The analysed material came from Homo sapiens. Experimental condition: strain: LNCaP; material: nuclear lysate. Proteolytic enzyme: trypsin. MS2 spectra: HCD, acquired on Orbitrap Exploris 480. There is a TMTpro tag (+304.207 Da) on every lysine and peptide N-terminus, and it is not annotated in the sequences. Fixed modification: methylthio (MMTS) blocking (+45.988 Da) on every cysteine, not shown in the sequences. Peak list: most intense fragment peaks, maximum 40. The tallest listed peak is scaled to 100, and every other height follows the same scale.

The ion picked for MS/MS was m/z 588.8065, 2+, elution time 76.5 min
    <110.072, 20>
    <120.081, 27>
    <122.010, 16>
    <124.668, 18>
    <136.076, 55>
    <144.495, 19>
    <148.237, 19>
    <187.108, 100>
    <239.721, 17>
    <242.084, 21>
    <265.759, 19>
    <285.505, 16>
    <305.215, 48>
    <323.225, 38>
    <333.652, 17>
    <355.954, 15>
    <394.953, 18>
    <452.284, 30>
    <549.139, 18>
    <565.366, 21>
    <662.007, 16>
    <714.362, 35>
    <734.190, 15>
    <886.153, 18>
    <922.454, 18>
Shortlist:
1) FICIYPA [0.85]
Modified residues: only the fixed ones | Chemical formula: C50[13C]7H86N8[15N]2O12S2 | Bonds covered: 4 of 6 | Species: Homo sapiens | Precursor neutral mass: 1175.598 Da | Cleavage: one end was not made by the enzyme
Fragment annotation:
y(2): 187.108
imm. Y: 136.076
tag ion: 305.215
b(3): 714.362
b(1): 452.284
imm. F: 120.081
b(2): 565.366